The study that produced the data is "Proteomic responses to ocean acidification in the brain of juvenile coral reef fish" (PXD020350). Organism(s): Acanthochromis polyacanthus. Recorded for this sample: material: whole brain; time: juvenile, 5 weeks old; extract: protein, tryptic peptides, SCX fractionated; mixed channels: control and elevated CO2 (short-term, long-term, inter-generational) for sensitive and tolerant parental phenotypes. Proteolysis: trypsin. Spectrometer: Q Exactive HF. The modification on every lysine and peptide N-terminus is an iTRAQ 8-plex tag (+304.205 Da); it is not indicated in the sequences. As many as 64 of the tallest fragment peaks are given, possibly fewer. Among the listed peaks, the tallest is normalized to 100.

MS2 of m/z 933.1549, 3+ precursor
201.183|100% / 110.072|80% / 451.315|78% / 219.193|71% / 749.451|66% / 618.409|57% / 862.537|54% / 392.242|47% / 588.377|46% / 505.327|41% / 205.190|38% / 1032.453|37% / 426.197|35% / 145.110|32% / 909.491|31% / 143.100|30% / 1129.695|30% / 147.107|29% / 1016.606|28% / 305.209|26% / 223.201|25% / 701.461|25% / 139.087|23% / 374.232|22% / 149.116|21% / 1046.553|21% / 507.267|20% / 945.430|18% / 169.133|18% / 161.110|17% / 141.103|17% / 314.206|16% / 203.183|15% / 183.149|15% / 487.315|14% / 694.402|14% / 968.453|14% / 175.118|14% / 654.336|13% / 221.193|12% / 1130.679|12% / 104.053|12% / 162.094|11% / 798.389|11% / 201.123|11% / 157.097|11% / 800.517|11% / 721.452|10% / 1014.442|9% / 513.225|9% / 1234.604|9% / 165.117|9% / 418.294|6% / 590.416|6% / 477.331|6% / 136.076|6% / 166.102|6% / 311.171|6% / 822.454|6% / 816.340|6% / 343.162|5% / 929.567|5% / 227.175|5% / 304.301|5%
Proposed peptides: {"SIIMLPIGGFDDGMHSQNEK": "almost certain"}
PTMs: only the fixed ones
Theoretical neutral mass: 2796.4400 Da
Matched intensity: 41%
Bonds covered: 12 of 19
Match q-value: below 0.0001
Species: Acanthochromis polyacanthus
Measured neutral mass: 2796.443 Da
Residues whose order the peaks leave open: P6-G8, G9-D12, G13-M14, N18-E19
Fragment ions:
mz,ion
104.053,Imm-M
110.072,Imm-H
305.209,intact tag
392.242,b(1)
451.315,y(1)
477.331,a(2)
487.315,b(2)-H2O
505.327,b(2)
590.416,a(3)
618.409,b(3)
694.402,y(3)
721.452,a(4)
749.451,b(4)
822.454,y(4)
862.537,b(5)
909.491,y(5)
968.453,y(15) 2+
1046.553,y(6)
1129.695,b(8)
1234.604,y(8)